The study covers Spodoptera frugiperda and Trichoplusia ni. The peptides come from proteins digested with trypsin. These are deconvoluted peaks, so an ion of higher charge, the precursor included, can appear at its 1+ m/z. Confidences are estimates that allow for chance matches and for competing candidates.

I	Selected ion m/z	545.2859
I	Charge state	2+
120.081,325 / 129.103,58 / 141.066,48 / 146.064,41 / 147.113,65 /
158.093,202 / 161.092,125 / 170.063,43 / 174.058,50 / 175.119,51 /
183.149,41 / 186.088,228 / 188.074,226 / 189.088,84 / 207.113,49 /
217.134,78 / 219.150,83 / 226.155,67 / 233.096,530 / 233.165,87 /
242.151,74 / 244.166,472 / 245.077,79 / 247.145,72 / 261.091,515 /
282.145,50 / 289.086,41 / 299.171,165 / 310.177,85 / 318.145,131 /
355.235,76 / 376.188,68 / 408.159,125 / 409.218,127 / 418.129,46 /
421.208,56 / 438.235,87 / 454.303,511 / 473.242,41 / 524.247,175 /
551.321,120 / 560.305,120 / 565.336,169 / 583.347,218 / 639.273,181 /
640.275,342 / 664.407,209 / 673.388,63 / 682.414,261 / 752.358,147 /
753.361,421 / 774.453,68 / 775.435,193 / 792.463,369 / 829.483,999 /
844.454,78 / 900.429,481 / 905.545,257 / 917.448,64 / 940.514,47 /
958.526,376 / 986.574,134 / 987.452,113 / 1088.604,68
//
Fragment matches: y(1) +K 147.113, y(2) +P 244.166, y(4) +PL 454.303, y(5) +E 583.347, y(6) +V 682.414, y(7) +F 829.483, y(8) +E 958.526, b(2) +ME 261.091, b(3) +F 408.159, y(1)-H2O 129.103, y(2)-H2O 226.155, y(5)-H2O 565.336, y(6)-H2O 664.407, y(8)-H2O 940.514, a(2) 233.096, int. FV-CO 219.150, int. FV 247.145, int. EFV 376.188, int. FVEP 473.242, immonium F 120.081
Matches:
1. MEFVEPLPK 99%
Molecular formula: C51H80N10O14S
Precursor mass error: -0.3 ppm
Matched intensity: 47%
Cleavages seen: 7 of 8
Protein's organism: Trichoplusia ni